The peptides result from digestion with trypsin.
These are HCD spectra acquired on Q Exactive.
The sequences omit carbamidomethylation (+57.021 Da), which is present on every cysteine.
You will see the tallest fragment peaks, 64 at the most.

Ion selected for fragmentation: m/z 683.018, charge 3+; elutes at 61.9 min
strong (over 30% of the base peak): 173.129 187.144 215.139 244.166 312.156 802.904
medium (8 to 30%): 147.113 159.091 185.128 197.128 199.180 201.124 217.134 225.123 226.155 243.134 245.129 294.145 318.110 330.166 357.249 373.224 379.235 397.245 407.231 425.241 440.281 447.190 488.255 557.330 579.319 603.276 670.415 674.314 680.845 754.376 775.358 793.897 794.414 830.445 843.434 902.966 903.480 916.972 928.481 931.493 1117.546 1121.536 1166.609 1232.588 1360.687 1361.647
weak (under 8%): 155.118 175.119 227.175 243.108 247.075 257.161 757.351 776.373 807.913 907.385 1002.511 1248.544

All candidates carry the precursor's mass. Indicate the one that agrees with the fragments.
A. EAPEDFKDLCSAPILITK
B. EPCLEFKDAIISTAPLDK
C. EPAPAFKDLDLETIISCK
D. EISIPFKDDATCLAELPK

Which one? D, EISIPFKDDATCLAELPK. Count the b and y ions that match: 1 for A, 1 for B, 1 for C and 16 for D.

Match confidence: almost certain
Fragment ions: {"802.904": "y14^2+", "215.139": "a2", "244.166": "y2", "312.156": "b3-H2O", "173.129": "int IS-CO", "201.124": "int IS", "557.330": "y5", "243.134": "b2", "1232.588": "y11", "147.113": "y1", "680.845": "y12^2+", "674.314": "int PFKDDA", "217.134": "int PF-CO", "830.445": "y7", "670.415": "y6", "357.249": "y3", "226.155": "y2-H2O", "245.129": "int PF", "1117.546": "y10", "793.897": "y14-H2O^2+", "330.166": "b3", "931.493": "y8", "754.376": "y13^2+", "902.966": "y16^2+", "603.276": "int PFKDD", "225.123": "b2-H2O", "425.241": "b4-H2O", "373.224": "int PFK", "1360.687": "y12", "185.128": "int LA"}